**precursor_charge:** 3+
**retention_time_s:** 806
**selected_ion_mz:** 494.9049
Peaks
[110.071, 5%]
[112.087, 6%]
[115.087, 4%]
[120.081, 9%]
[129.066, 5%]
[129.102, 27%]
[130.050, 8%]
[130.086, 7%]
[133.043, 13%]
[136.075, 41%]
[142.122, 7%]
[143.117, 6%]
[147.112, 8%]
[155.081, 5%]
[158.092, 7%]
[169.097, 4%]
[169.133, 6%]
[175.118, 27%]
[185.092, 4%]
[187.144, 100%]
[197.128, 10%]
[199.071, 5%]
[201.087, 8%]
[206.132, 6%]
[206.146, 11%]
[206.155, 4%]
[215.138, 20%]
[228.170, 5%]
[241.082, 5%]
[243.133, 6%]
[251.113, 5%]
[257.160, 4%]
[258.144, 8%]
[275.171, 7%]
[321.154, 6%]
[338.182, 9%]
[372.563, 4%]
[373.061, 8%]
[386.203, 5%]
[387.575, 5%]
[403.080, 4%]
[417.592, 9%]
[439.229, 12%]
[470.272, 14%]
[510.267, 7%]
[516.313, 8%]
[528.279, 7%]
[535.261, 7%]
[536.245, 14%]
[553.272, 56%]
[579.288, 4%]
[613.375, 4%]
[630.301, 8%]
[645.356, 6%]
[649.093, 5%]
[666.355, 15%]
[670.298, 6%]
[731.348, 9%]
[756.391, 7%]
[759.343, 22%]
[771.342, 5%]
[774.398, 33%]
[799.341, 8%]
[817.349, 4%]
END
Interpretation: (ac)-SRLEC(cam)EINTYR, probability 0.85; alternatively none of these, probability 0.15
PTMs: acetylation on the N-terminus and carbamidomethylation on C5; Formula: C61H99N19O22S; Error: -0.3 ppm; Matched intensity: 35%; Cleavages seen: 7 of 10; Taxon: Mus musculus; Measured neutral mass: 1481.693 Da; Residues whose order the peaks leave open: R2-E4, C5-E6
Fragment ions: 553.27 -> y4; 136.08 -> Imm-Y; 175.12 -> y1; 666.36 -> y5; 536.25 -> y4-NH3; 133.04 -> Imm-C(cam); 439.23 -> y3; 338.18 -> y2; 130.05 -> b1; 799.34 -> b6-H2O; 158.09 -> y1-NH3; 510.27 -> b4-H2O; 535.26 -> y4-H2O; 528.28 -> b4; 112.09 -> Imm-R-NH3; 321.15 -> y2-NH3; 670.30 -> b5-H2O; 817.35 -> b6

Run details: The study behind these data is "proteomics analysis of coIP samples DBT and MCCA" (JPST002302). Material from Mus musculus was analysed. Experimental condition: treatment: anti-MCCA antibody pull-down. Proteolysis was carried out with trypsin. Acquisition: HCD on Q Exactive.